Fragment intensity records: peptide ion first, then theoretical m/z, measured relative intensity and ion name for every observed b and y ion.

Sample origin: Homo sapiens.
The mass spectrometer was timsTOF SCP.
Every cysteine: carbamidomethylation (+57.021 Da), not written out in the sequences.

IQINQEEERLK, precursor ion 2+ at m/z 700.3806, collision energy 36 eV
242.150 73 b2
355.234 100 b3
416.298 63 y3
545.341 42 y4
597.336 85 b5
674.383 65 y5
803.426 46 y6
931.484 84 y7
1045.527 31 y8

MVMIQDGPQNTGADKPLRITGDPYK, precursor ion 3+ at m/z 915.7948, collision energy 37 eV
231.116 100 b2
310.176 30 y2
362.157 54 b3
407.229 46 y3
475.241 33 b4
579.277 25 y5
603.299 52 b5
644.375 54 y11++
680.325 13 y6
718.326 42 b6
775.348 48 b7
873.463 76 y16++
1014.529 6 y19++
1072.043 64 y20++
1136.072 75 y21++
1258.134 58 y23++
1458.635 57 b14

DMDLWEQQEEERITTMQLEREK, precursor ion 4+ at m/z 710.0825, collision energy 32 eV
247.075 100 b2
362.102 85 b3
401.725 43 y6++
475.186 43 b4
561.299 98 y4
661.265 53 b5
674.383 70 y5
790.308 51 b6
802.442 27 y6
831.928 70 y13++
933.482 49 y7
960.478 71 y15++
1024.507 66 y16++
1089.029 64 y17++
1175.467 38 b9
1182.068 59 y18++

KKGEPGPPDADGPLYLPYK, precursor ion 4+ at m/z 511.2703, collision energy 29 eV
257.197 56 b2
310.176 52 y2
347.698 82 b7++
396.224 85 b8++
407.229 100 y3
443.261 39 b4
447.260 62 y7++
453.738 61 b9++
489.256 67 b10++
520.313 82 y4
540.314 42 b5
546.770 83 b11++
575.280 82 b12++
597.336 72 b6
623.807 58 b13++
626.316 65 y11++
680.349 97 b14++
683.376 79 y5
694.388 39 b7
796.460 36 y6
906.468 29 b9

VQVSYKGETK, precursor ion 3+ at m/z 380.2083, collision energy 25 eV
228.134 8 b2
248.160 27 y2
327.203 21 b3
363.195 15 y6++
377.203 14 y3
406.711 40 y7++
414.235 23 b4
434.225 84 y4
456.245 20 y8++
520.275 22 y9++
562.320 63 y5
725.383 38 y6
812.415 100 y7
911.483 14 y8

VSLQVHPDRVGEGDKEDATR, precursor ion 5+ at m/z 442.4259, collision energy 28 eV
276.167 61 y2
347.204 88 y3
428.250 84 b4
446.212 54 y8++
462.231 97 y4
566.317 57 b10++
591.273 72 y5
666.829 55 y12++
719.368 63 y6
724.342 80 y13++
772.869 100 y14++
834.395 23 y7
841.398 91 y15++
891.417 6 y8
1077.481 27 y10

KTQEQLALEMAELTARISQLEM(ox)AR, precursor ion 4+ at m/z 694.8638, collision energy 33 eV
393.191 79 y3
487.251 74 b4
521.282 91 b9++
595.819 71 y10++
615.310 50 b5
622.321 83 b11++
635.318 88 y5
646.343 92 y11++
702.885 100 y12++
728.394 52 b6
799.431 47 b7
802.925 83 y14++
868.445 66 y15++
912.515 54 b8
932.966 76 y16++
1041.557 8 b9
1243.635 38 b11

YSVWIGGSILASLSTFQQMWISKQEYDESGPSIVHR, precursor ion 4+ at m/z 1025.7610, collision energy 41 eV
251.103 53 b2
350.171 68 b3
426.738 18 y8++
536.250 94 b4
649.334 53 b5
765.437 100 y7

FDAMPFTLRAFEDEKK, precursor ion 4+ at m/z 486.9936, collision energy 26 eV
334.140 66 b3
404.250 75 y3
465.180 62 b4
568.309 100 y9++
648.320 38 y5
692.367 85 y11++
740.893 63 y12++
806.414 87 y13++
866.425 40 y7

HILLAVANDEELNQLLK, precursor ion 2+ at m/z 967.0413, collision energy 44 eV
251.150 52 b2
260.197 31 y2
364.234 41 b3
373.281 36 y3
477.318 47 b4
548.355 45 b5
615.382 27 y5
647.424 100 b6
718.461 36 b7
728.466 21 y6
832.504 30 b8
857.509 43 y7
947.531 23 b9
1076.573 29 b10
1101.579 27 y9
1215.622 61 y10
1286.659 10 y11
1385.727 24 y12
1682.932 16 y15

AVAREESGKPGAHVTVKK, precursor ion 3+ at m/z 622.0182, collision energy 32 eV
374.276 42 y3
468.785 66 y9++
475.324 50 y4
513.272 69 b10++
574.392 100 y5
711.451 44 y6
795.423 83 b16++
800.390 83 b8
839.510 6 y8
859.471 84 b17++
928.485 36 b9
936.562 53 y9

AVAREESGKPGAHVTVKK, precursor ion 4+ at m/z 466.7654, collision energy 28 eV
275.208 84 y2
287.700 31 y5++
356.229 76 y6++
374.276 11 y3
391.748 75 y7++
420.259 52 y8++
464.746 68 b9++
468.785 100 y9++
475.324 42 y4
513.272 7 b10++
541.783 63 b11++
561.343 95 y11++
574.392 43 y5
577.302 52 b12++
604.859 51 y12++
645.831 30 b13++
656.336 52 b6
711.451 23 y6
743.368 30 b7
745.889 78 b15++
782.488 34 y7
795.423 64 b16++
800.390 51 b8
839.510 41 y8
936.562 32 y9